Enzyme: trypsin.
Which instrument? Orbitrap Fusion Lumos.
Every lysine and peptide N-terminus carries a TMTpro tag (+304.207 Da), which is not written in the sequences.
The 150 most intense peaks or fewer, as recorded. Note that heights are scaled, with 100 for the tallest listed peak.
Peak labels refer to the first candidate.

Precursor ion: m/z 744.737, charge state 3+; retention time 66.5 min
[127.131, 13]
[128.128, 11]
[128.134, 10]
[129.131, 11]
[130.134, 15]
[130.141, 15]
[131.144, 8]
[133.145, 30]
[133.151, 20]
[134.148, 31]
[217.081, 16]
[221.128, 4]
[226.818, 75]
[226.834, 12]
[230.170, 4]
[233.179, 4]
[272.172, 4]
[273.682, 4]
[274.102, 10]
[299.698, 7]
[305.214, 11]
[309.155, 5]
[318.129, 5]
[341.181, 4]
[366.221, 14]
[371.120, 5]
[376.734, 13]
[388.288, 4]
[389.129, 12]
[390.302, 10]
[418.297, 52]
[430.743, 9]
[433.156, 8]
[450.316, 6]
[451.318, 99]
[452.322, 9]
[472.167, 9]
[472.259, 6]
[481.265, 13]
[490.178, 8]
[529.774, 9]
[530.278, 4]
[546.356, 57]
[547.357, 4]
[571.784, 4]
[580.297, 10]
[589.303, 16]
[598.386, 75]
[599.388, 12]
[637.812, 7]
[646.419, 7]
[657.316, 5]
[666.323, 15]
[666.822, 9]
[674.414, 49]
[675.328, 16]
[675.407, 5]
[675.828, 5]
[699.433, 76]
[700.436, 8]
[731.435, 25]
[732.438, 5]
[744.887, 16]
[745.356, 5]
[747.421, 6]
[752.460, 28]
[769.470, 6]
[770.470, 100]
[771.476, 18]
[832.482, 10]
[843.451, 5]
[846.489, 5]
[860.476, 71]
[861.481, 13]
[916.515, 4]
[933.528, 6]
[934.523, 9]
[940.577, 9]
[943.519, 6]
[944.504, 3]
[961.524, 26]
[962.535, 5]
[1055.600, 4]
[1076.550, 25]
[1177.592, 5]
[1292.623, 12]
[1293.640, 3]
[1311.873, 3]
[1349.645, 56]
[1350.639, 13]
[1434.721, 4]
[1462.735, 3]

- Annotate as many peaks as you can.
  451.318: y1; 598.386: y2; 299.698: y2²⁺; 699.433: y3; 770.470: y4; 940.577: y6; 1055.600: y7; 418.297: b1; 546.356: b2; 674.414: b3; 731.435: b4; 860.476: b5; 961.524: b6; 1076.550: b7; 1177.592: b8; 1292.623: b9; 1349.645: b10; 1462.735: b11; 752.460: y4-H2O; 376.734: y4-H2O²⁺; 843.451: b5-NH3; 943.519: b6-H2O; 944.504: b6-NH3; 390.302: a1; 646.419: a3; 832.482: a5; 933.528: a6; 217.081: int TD; 274.102: int TDG; 318.129: int TDT; 389.129: int DTDG; 433.156: int TDTD; 305.214: tag ion; 127.131: reporter; 128.128: reporter; 128.134: reporter; 129.131: reporter; 130.134: reporter; 130.141: reporter; 131.144: reporter; 133.145: reporter; 133.151: reporter; 134.148: reporter; 452.322: y1+i; 547.357: b2+i; 599.388: y2+i; 700.436: y3+i; 732.438: b4+i; 771.476: y4+i; 861.481: b5+i; 962.535: b6+i; 1350.639: b10+i

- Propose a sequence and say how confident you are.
  IQQGETDTDGIATFK (99%)

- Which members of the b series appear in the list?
  b1, b2, b3, b4, b5, b6, b7, b8, b9, b10 and b11.

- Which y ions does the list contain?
  y1, y2, y3, y4, y6 and y7.

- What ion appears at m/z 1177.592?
  m/z 1177.592: b8, the first 8 residues (IQQGETDT), charge 1+.

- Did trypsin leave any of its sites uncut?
  No, none.